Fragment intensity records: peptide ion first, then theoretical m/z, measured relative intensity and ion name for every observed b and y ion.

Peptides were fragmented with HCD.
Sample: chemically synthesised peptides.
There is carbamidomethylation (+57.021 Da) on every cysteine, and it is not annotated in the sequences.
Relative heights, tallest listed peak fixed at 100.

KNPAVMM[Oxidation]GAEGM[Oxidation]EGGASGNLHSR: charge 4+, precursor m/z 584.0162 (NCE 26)
[175.119, 20] [y1]  [262.151, 15] [y2]  [385.699, 20] [y7^2+]  [394.693, 25] [b7^2+]  [399.210, 17] [y3]
[423.204, 18] [b8^2+]  [458.723, 18] [b9^2+]  [478.239, 72] [y10^2+]  [510.303, 62] [b5]  [542.760, 47] [y11^2+]
[551.755, 30] [b11^2+]  [564.907, 29] [y17^3+]  [608.587, 37] [y18^3+]  [616.278, 23] [y12^2+]  [641.344, 63] [b6]
[644.789, 100] [y13^2+]  [683.358, 21] [y6]  [691.305, 13] [b21^3+]  [697.640, 17] [y21^3+]  [709.310, 90] [y14^2+]
[770.390, 26] [y7]  [773.339, 72] [y16^2+]  [841.427, 17] [y8]  [845.401, 27] [b8]  [846.857, 26] [y17^2+]
[916.438, 18] [b9]  [955.470, 14] [y10]

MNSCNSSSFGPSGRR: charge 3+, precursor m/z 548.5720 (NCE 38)
[175.119, 100] [y1]  [246.091, 24] [b2]  [286.667, 7] [y5^2+]  [315.178, 7] [y6^2+]  [333.123, 18] [b3]
[388.712, 6] [y7^2+]  [432.228, 11] [y8^2+]  [475.744, 23] [y9^2+]  [519.260, 35] [y10^2+]  [572.326, 32] [y5]
[576.281, 62] [y11^2+]  [656.297, 34] [y12^2+]  [699.813, 87] [y13^2+]  [756.834, 50] [y14^2+]

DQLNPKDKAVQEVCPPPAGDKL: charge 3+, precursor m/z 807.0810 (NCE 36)
[132.102, 2] [y1]  [244.093, 100] [b2]  [260.197, 11] [y2]  [349.198, 8] [y7^2+]  [357.177, 26] [b3]
[397.724, 5] [y8^2+]  [432.245, 7] [y4]  [471.220, 8] [b4]  [477.739, 2] [y9^2+]  [503.282, 3] [y5]
[505.767, 2] [b9^2+]  [555.301, 2] [b10^2+]  [600.335, 23] [y6]  [683.852, 3] [b12^2+]  [697.388, 62] [y7]
[733.386, 4] [b13^2+]  [794.441, 85] [y8]  [811.394, 5] [b7]  [813.401, 2] [b14^2+]  [862.438, 2] [y16^2+]
[939.489, 3] [b8]  [954.471, 15] [y9]  [1010.527, 7] [b9]  [1053.540, 3] [y10]  [1109.595, 5] [b10]
[1182.582, 4] [y11]

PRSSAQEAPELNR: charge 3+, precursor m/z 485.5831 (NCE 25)
[175.119, 2] [y1]  [254.161, 1] [b2]  [314.164, 15] [b6^2+]  [314.674, 56] [y5^2+]  [350.193, 7] [y6^2+]
[378.685, 44] [b7^2+]  [402.246, 5] [y3]  [414.204, 29] [b8^2+]  [428.225, 2] [b4]  [462.730, 1] [b9^2+]
[499.262, 11] [b5]  [531.289, 6] [y4]  [627.321, 12] [b6]  [628.341, 100] [y5]  [699.378, 8] [y6]
[756.363, 18] [b7]  [827.401, 15] [b8]  [828.421, 10] [y7]

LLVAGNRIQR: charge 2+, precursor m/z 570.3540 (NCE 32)
[175.119, 100] [y1]  [227.175, 67] [b2]  [326.244, 21] [b3]  [407.736, 12] [y7^2+]  [416.262, 9] [y3]
[457.270, 23] [y8^2+]  [513.812, 21] [y9^2+]  [743.427, 13] [y6]  [814.464, 15] [y7]  [913.533, 12] [y8]
[965.589, 45] [b9]

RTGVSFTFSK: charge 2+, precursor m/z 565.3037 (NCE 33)
[147.113, 100] [y1]  [234.145, 93] [y2]  [315.168, 7] [y5^2+]  [375.201, 19] [b7^2+]  [381.213, 27] [y3]
[414.246, 5] [b4]  [482.261, 17] [y4]  [492.251, 6] [b9^2+]  [501.278, 22] [b5]  [629.329, 16] [y5]
[648.346, 39] [b6]  [716.361, 16] [y6]  [749.394, 53] [b7]  [815.430, 10] [y7]  [896.462, 40] [b8]
[983.495, 20] [b9]

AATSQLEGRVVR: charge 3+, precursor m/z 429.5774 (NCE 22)
[143.081, 13] [b2]  [175.119, 1] [y1]  [244.129, 3] [b3]  [293.693, 5] [y5^2+]  [331.161, 1] [b4]
[358.214, 2] [y6^2+]  [414.756, 13] [y7^2+]  [459.220, 1] [b5]  [478.785, 22] [y8^2+]  [522.301, 35] [y9^2+]
[572.825, 100] [y10^2+]  [608.344, 12] [y11^2+]

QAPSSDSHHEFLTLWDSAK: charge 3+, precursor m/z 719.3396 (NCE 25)
[147.113, 3] [y1]  [200.103, 7] [b2]  [305.182, 1] [y3]  [420.209, 1] [y4]  [606.288, 4] [y5]
[673.841, 1] [y11^2+]  [719.372, 100] [y6]  [785.886, 3] [y13^2+]  [820.420, 2] [y7]  [843.400, 1] [y14^2+]
[886.916, 3] [y15^2+]  [930.432, 4] [y16^2+]  [969.935, 1] [b17^2+]  [978.958, 44] [y17^2+]  [1080.572, 1] [y9]
[1209.615, 2] [y10]

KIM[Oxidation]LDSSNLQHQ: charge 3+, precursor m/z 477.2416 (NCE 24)
[147.076, 100] [y1]  [195.114, 3] [b3^2+]  [242.186, 8] [b2]  [263.143, 21] [y4^2+]  [284.135, 58] [y2]
[309.170, 26] [b5^2+]  [320.164, 17] [y5^2+]  [352.686, 16] [b6^2+]  [363.680, 6] [y6^2+]  [389.222, 35] [b3]
[407.196, 4] [y7^2+]  [412.194, 68] [y3]  [453.223, 6] [b8^2+]  [502.306, 28] [b4]  [509.766, 11] [b9^2+]
[525.278, 71] [y4]  [617.333, 55] [b5]  [639.321, 59] [y5]  [704.365, 41] [b6]  [726.353, 10] [y6]
[791.397, 26] [b7]  [813.385, 6] [y7]  [905.440, 45] [b8]

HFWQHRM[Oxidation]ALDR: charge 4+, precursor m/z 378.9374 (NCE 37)
[175.119, 100] [y1]  [236.111, 2] [b3^2+]  [285.135, 61] [b2]  [290.146, 32] [y2]  [298.149, 13] [b6^3+]
[368.669, 2] [b5^2+]  [403.230, 17] [y3]  [446.720, 5] [b6^2+]  [457.735, 2] [y7^2+]  [471.214, 15] [b3]
[474.267, 26] [y4]  [599.273, 7] [b4]